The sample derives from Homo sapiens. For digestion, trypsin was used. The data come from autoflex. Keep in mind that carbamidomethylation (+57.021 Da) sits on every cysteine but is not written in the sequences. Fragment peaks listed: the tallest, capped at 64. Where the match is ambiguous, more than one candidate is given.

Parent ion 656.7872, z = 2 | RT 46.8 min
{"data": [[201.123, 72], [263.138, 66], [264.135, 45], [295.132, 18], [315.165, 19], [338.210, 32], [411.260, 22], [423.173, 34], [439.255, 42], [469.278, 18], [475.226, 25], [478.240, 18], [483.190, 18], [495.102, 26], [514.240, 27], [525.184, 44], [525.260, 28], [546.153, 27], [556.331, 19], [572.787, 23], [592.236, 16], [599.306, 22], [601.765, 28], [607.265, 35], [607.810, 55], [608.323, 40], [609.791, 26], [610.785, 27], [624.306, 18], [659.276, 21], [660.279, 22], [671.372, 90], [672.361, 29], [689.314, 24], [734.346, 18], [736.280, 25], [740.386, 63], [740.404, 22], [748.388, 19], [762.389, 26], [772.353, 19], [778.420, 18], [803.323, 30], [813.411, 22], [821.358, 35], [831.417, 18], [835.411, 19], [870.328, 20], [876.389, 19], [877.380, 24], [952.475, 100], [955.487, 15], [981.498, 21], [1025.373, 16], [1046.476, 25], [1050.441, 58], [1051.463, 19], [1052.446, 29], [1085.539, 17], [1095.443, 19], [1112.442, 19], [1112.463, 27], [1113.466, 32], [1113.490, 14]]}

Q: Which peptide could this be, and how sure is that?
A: SINKLDS[+79.9663]PDPF (confidence 99%)

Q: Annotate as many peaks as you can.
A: 201.123 [b2]; 263.138 [y2]; 315.165 [b3]; 525.260 [b10-H3PO4^2+]; 607.810 [precursor-H3PO4^2+]; 671.372 [b6]; 740.386 [b7-H3PO4]; 772.353 [y7-H3PO4]; 870.328 [y7]; 952.475 [b9-H3PO4]; 1050.441 [b9]; 1095.443 [y9-NH3]; 1112.463 [y9]; 1113.466 [y9 iso1]

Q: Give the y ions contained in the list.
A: y2, y7 and y9.

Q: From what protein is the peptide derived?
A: Epidermal growth factor receptor substrate 15 (EPS15, P42566), residues 790 to 800.